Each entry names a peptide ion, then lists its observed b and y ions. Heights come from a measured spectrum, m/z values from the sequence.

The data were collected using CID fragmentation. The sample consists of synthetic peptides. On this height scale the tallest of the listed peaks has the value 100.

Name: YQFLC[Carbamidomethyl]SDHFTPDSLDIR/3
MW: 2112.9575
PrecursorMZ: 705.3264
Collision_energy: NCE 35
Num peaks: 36
202.119 1 y3^2
288.203 9 y2
292.129 13 b2
302.177 1 y5^2
403.230 1 y3
408.217 5 y7^2
439.198 5 b3
516.314 1 y4
526.219 1 b8^2
532.275 1 y9^2
552.282 3 b4
599.753 4 b9^2
600.804 6 y10^2
603.346 4 y5
650.277 10 b10^2
658.318 3 y11^2
701.833 1 y12^2
712.312 1 b5
718.373 1 y6
756.317 3 b12^2
781.849 14 y13^2
799.344 2 b6
815.426 16 y7
838.391 16 y14^2
856.375 2 b14^2
911.925 100 y15^2
913.888 17 b15^2
914.371 17 b7
916.473 6 y8
970.430 3 b16^2
975.954 3 y16^2
1051.430 2 b8
1063.542 1 y9
1198.499 1 b9
1200.601 1 y10
1299.546 2 b10

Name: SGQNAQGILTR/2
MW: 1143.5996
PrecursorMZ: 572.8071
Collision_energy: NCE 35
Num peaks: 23
175.119 6 y1
273.119 7 b3
276.167 35 y2
280.182 1 y5^2
344.211 1 y6^2
379.730 1 y7^2
387.162 11 b4
389.251 100 y3
436.751 1 y8^2
458.199 32 b5
500.780 28 y9^2
502.335 14 y4
529.291 6 y10^2
559.356 97 y5
586.258 11 b6
643.279 4 b7
687.415 81 y6
756.363 30 b8
758.452 41 y7
869.448 19 b9
872.495 48 y8
970.495 8 b10
1000.553 1 y9

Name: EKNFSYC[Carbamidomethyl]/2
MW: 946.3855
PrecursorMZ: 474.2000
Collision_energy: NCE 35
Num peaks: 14
179.048 100 y1
258.145 4 b2
260.132 1 b4^2
342.112 69 y2
372.188 3 b3
385.179 9 b6^2
409.679 4 y6^2
429.144 66 y3
519.256 8 b4
576.212 10 y4
606.288 6 b5
690.255 25 y5
769.352 23 b6
818.350 1 y6

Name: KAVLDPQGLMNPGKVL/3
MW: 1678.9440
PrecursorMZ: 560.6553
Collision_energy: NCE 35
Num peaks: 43
180.136 1 y3^2
200.139 1 b2
231.170 3 y2
257.173 1 y5^2
264.163 1 b5^2
299.208 1 b3
312.689 1 b6^2
314.195 1 y6^2
359.265 1 y3
376.719 1 b7^2
379.715 1 y7^2
405.229 1 b8^2
412.292 2 b4
416.287 1 y4
436.257 1 y8^2
461.771 4 b9^2
464.768 1 y9^2
513.340 8 y5
527.292 9 b10^2
527.319 9 b5
577.324 1 y11^2
584.313 7 b11^2
624.372 1 b6
627.382 6 y6
632.840 1 b12^2
634.837 1 y12^2
661.350 2 b13^2
691.379 1 y13^2
725.398 36 b14^2
740.913 1 y14^2
752.430 1 b7
758.423 2 y7
774.932 100 b15^2
776.432 21 y15^2
809.452 1 b8
871.507 1 y8
922.536 2 b9
928.528 1 y9
1053.576 1 b10
1056.587 1 y10
1153.640 1 y11
1167.619 1 b11
1321.693 1 b13

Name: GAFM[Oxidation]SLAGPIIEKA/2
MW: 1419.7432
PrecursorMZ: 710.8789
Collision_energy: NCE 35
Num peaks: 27
218.150 9 y2
276.134 3 b3
347.193 16 y3
364.221 1 y7^2
423.170 8 b4
456.282 3 y9^2
460.277 34 y4
510.202 9 b5
573.315 14 y11^2
573.361 14 y5
623.286 36 b6
646.850 34 y12^2
666.355 100 b13^2
670.413 36 y6
682.368 20 y13^2
694.323 57 b7
727.435 93 y7
751.344 12 b8
798.472 81 y8
848.397 2 b9
911.556 14 y9
961.481 37 b10
998.588 23 y10
1074.565 50 b11
1145.623 4 y11
1203.608 44 b12
1292.692 1 y12

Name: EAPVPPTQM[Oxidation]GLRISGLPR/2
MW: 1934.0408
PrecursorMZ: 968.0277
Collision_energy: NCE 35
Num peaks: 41
272.172 1 y2
298.140 2 b3
385.256 3 y3
397.208 2 b4
442.277 3 y4
494.261 1 b5
529.309 2 y5
558.321 1 y10^2
591.314 2 b6
622.351 1 y11^2
642.393 12 y6
647.335 2 b12^2
672.874 2 y12^2
692.361 1 b7
703.877 3 b13^2
721.401 3 y13^2
747.393 3 b14^2
769.927 16 y14^2
798.494 3 y7
819.461 3 y15^2
820.420 4 b8
832.445 7 b16^2
867.988 7 y16^2
880.972 4 b17^2
903.506 100 y17^2
911.578 8 y8
968.600 1 y9
1115.635 2 y10
1137.561 1 b11
1243.694 3 y11
1293.662 8 b12
1344.742 1 y12
1406.746 2 b13
1441.794 3 y13
1493.778 1 b14
1538.847 3 y14
1550.800 1 b15
1637.916 1 y15
1663.884 5 b16
1760.936 2 b17
1806.005 1 y17

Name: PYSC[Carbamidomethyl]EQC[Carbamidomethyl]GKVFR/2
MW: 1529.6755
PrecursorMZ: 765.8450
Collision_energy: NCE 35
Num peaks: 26
261.123 5 b2
322.187 14 y2
348.155 6 b3
383.705 1 y6^2
421.256 21 y3
447.734 1 y7^2
508.186 3 b4
512.256 2 y8^2
549.351 6 y4
555.721 1 b9^2
592.271 12 y9^2
605.255 1 b10^2
606.372 23 y5
635.787 100 y10^2
637.229 11 b5
717.319 46 y11^2
894.461 32 y7
925.318 4 b7
982.339 2 b8
1023.504 22 y8
1110.434 13 b9
1183.535 16 y9
1209.503 9 b10
1270.567 32 y10
1356.571 10 b11
1433.630 4 y11

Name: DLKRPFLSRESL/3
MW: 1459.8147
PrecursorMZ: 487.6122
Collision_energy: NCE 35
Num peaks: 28
219.134 1 y2
229.118 2 b2
252.642 1 y4^2
257.161 1 b4^2
296.158 1 y5^2
305.687 1 b5^2
348.177 1 y3
352.701 1 y6^2
357.213 1 b3
435.763 2 b7^2
474.761 2 y8^2
479.279 1 b8^2
504.278 1 y4
513.314 1 b4
552.812 16 y9^2
557.330 1 b9^2
591.310 12 y5
610.367 1 b5
616.859 100 y10^2
621.851 2 b10^2
665.367 2 b11^2
673.401 4 y11^2
704.394 4 y6
757.436 1 b6
851.462 1 y7
870.520 1 b7
948.515 2 y8
957.552 1 b8

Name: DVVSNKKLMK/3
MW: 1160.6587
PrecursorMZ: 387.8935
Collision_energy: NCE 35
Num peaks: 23
139.580 1 y2^2
147.113 7 y1
196.122 1 y3^2
215.103 100 b2
260.170 3 y4^2
278.153 3 y2
314.171 9 b3
322.174 1 b6^2
324.217 2 y5^2
381.239 1 y6^2
386.222 1 b7^2
391.237 4 y3
401.203 3 b4
424.755 1 y7^2
508.284 15 b9^2
519.332 7 y4
523.823 14 y9^2
643.341 1 b6
647.427 2 y5
761.470 2 y6
771.436 1 b7
848.502 1 y7
884.520 1 b8

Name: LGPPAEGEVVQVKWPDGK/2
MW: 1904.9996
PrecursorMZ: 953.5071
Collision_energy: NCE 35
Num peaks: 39
268.166 1 b3
319.161 1 y3
365.218 1 b4
416.214 17 y4
436.255 2 b5
528.795 1 y9^2
565.298 5 b6
578.330 1 y10^2
602.293 19 y5
622.320 1 b7
652.864 1 b13^2
671.362 1 y12^2
730.388 16 y6
751.362 4 b8
771.402 2 y14^2
794.430 2 b15^2
819.928 3 y15^2
829.457 8 y7
850.430 9 b9
851.944 15 b16^2
868.454 100 y16^2
880.454 2 b17^2
896.965 11 y17^2
957.515 1 y8
1056.584 12 y9
1077.557 6 b11
1155.652 7 y10
1176.626 19 b12
1284.695 2 y11
1304.721 11 b13
1341.716 16 y12
1470.759 4 y13
1490.800 20 b14
1541.796 2 y14
1587.853 1 b15
1638.849 7 y15
1702.880 7 b16
1735.901 1 y16
1759.901 1 b17

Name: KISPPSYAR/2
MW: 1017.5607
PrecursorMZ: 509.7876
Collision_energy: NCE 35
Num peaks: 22
175.119 1 y1
242.186 9 b2
246.156 1 y2
262.166 1 b5^2
297.156 1 y5^2
305.682 1 b6^2
329.218 7 b3
345.682 11 y6^2
387.213 1 b7^2
389.198 3 y7^2
409.219 1 y3
426.271 1 b4
445.740 1 y8^2
496.251 1 y4
523.324 1 b5
593.304 7 y5
610.356 1 b6
690.357 41 y6
773.419 1 b7
777.389 100 y7
844.456 1 b8
890.473 41 y8

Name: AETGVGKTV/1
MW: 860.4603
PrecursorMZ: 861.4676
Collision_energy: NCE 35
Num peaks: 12
302.135 2 b3
347.229 6 y3
359.156 4 b4
404.250 20 y4
458.225 30 b5
503.319 5 y5
515.246 16 b6
560.340 14 y6
643.341 46 b7
661.388 61 y7
744.389 100 b8
790.430 1 y8

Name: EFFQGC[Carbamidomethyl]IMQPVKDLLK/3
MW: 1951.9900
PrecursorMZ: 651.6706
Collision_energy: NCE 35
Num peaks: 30
187.144 1 y3^2
260.197 1 y2
277.118 2 b2
308.705 1 y5^2
358.239 1 y6^2
373.281 1 y3
424.187 1 b3
470.795 9 y8^2
488.308 1 y4
536.315 12 y9^2
552.245 1 b4
592.857 17 y10^2
609.267 3 b5
616.403 2 y5
672.873 9 y11^2
701.383 100 y12^2
715.471 1 y6
733.352 1 b12^2
765.413 32 y13^2
769.297 1 b6
790.865 1 b13^2
812.524 1 y7
838.947 22 y14^2
847.407 1 b14^2
882.381 1 b7
912.481 1 y15^2
940.583 1 y8
1013.422 1 b8
1141.480 1 b9
1676.886 1 y14

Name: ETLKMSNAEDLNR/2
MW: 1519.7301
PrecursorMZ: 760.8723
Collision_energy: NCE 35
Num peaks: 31
231.098 1 b2
289.162 3 y2
344.182 2 b3
359.180 1 y6^2
402.246 26 y3
416.201 1 y7^2
438.218 1 b8^2
472.277 5 b4
502.740 1 b9^2
517.273 18 y4
525.238 1 y9^2
560.253 1 b10^2
589.285 40 y10^2
603.317 11 b5
645.827 46 y11^2
646.315 46 y5
690.349 5 b6
696.351 18 y12^2
717.353 21 y6
804.392 3 b7
831.396 20 y7
875.429 2 b8
918.428 86 y8
1004.472 4 b9
1049.468 100 y9
1119.499 15 b10
1177.563 11 y10
1232.583 2 b11
1290.647 2 y11
1346.626 2 b12
1391.695 1 y12